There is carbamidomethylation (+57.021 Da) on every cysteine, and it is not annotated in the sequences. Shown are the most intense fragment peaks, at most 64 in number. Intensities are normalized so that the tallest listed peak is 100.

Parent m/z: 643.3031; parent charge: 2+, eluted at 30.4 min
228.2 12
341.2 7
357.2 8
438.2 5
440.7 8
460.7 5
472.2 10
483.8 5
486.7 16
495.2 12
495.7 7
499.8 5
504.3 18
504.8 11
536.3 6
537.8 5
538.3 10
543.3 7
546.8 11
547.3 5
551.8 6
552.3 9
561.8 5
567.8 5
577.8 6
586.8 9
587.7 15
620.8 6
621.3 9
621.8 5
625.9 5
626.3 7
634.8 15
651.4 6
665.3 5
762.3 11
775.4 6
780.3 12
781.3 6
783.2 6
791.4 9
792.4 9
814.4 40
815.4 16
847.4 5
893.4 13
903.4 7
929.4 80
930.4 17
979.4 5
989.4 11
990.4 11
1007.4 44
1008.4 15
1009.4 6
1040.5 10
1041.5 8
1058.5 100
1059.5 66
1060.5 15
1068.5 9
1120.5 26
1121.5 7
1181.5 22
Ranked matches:
* NLEDYRESIF (99%)
Precursor error: -5.4 ppm
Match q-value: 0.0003
Taxon: Homo sapiens
Order taken from the database: none
Marked peaks:
228.2: b2
357.2: b3
460.7: b7++
472.2: b4
495.2: y4
504.3: b8++
586.8: y9++
651.4: y5
791.4: b6
814.4: y6
815.4: y6 iso1
903.4: b7-NH3
929.4: y7
930.4: y7 iso1
979.4: a8
989.4: b8-H2O
1007.4: b8
1008.4: b8 iso1
1040.5: y8-H2O
1058.5: y8
1059.5: y8 iso1
1120.5: b9
1121.5: b9 iso1

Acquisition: In terms of species, the sample is from Homo sapiens. Retina homogenised, reduced/alkylated, in-solution digestion with trypsin, chymotrypsin or LysC+AspN; Evosep One C18 (30 samples/day), timsTOF Pro 2, positive mode dda-PASEF. Recorded for this sample: material: neural retina; clinical group: healthy (no visual impairment). Cleaved with chymotrypsin. MS/MS acquired on timsTOF Pro 2. Low-resolution MS/MS; allow 0.5 m/z on fragment masses.